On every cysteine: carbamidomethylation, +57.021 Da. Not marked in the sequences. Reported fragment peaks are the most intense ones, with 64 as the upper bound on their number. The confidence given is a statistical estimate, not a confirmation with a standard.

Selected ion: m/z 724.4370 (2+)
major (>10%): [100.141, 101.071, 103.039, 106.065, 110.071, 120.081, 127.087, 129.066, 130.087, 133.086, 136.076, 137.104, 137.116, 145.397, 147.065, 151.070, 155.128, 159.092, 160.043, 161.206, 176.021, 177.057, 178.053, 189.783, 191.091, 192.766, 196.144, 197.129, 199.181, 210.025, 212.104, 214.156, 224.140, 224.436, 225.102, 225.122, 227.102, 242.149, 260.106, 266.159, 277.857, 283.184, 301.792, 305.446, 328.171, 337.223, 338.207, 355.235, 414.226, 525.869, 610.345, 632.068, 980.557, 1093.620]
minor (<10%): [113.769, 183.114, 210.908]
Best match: QLLLSFK(+8)PVMQK(+8) [confident]
Elemental formula: C55[13C]12H114N12[15N]4O16S
Intensity explained: 37%
Source protein: Eukaryotic translation initiation factor 4 gamma 2 (EIF4G2, P78344)
Location: 807-818
Species: Homo sapiens
Precursor neutral mass: 1446.859 Da
Order not fixed by the main ion series: Q1-L2, S5-K7, P8-V9
Matched peaks:
y1 155.128
y2 283.184
y3 414.226
y5 610.345
y8 980.557
y9 1093.620
b2 242.149
b3 355.235
y1-H2O 137.116
y2-NH3 266.159
b2-H2O 224.140
b2-NH3 225.122
b3-H2O 337.223
b3-NH3 338.207
a1 101.071
a2 214.156
imm F 120.081

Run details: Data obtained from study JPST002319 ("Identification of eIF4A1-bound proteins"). The sample is from Homo sapiens. Sample conditions: strain: HEK293; material: cells; extract: streptavidin pulldown; silac mix: light naive cells vs heavy SBP-tagged eIF4A1-expressing cells. Digest: trypsin. Run on Q Exactive.